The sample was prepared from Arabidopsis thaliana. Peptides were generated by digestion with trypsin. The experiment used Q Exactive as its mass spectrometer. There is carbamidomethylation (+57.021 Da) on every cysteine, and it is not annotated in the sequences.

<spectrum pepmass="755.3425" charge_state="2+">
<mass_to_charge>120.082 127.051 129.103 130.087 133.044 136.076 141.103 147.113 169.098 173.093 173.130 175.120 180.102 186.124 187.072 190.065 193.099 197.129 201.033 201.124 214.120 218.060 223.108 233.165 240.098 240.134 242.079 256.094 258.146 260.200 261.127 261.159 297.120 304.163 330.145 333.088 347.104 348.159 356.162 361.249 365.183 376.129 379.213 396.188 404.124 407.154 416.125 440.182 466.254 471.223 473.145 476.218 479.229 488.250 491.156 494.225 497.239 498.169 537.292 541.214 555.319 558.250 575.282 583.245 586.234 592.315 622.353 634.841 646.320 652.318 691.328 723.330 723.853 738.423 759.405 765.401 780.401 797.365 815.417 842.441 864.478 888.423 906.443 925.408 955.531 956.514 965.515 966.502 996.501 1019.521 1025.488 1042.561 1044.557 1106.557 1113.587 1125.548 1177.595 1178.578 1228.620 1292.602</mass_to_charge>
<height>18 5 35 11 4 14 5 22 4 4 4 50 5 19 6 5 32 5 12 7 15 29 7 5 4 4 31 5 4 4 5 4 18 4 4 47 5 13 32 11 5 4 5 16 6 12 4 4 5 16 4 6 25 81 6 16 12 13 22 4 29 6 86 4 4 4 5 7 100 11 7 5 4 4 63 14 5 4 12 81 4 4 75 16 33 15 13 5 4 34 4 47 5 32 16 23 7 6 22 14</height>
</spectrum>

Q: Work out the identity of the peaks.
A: y1 = 175.120, y2 = 304.163, y4 = 488.250, y5 = 575.282, y6 = 646.320, y7 = 759.405, y8 = 906.443, y9 = 1019.521, y10 = 1106.557, y11 = 1177.595, b2 = 218.060, b3 = 333.088, b4 = 404.124, b5 = 491.156, y4-NH3 = 471.223, y5-NH3 = 558.250, y8-CH4SO = 842.441, y8-H2O = 888.423, y9-CH4SO = 955.531, y10-CH4SO = 1042.561, y12-CH4SO = 1228.620, b5-H2O = 473.145, b6-H2O = 586.234, a2 = 190.065, a4 = 376.129, SI-CO internal = 173.130, DA internal = 187.072, SI internal = 201.124, IM(+15.99) internal = 261.127, CDA internal = 347.104, SIM(+15.99) internal = 348.159, immonium C(cam) = 133.044

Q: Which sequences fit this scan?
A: GCDASIM(+15.99)IASPSER [very strong, 99%]

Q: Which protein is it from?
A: Peroxidase 45 (PER45, Q96522), residues 73 to 86.